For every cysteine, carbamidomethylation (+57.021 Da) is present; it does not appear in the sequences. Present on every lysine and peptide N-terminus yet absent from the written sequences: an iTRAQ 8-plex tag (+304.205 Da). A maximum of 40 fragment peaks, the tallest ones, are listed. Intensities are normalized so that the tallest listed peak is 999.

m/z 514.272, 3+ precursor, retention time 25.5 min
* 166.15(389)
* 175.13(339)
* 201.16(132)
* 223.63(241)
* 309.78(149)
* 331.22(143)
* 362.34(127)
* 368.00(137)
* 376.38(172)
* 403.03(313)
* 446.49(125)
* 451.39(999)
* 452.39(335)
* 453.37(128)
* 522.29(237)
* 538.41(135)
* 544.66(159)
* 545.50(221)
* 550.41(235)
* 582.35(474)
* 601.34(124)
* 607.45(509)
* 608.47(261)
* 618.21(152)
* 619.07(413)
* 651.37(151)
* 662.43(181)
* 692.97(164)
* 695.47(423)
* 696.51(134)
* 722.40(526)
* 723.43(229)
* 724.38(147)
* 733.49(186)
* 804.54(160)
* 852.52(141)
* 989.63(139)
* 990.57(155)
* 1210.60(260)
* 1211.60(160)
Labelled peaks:
mz,ion
582.35,b3
695.47,b4
166.15,y2^2
175.13,y1
1210.60,b9
223.63,y3^2
1211.60,b9+i
618.21,y5
309.78,y5^2
331.22,y2
696.51,b4+i
362.34,b1
446.49,y3
Shortlist:
  GYGLVEGDDRR 99%
Share of listed intensity explained: 32% | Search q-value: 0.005

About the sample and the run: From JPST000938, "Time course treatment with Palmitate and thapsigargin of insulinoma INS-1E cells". The sample comes from Rattus rattus. Sample details: material: INS-1E insulinoma cells; strain: INS-1E. Cleavage enzyme: trypsin. Mass spectrometer LTQ Orbitrap Velos, fragmentation CID. Fragments were measured at unit resolution, so match them within 0.5 m/z.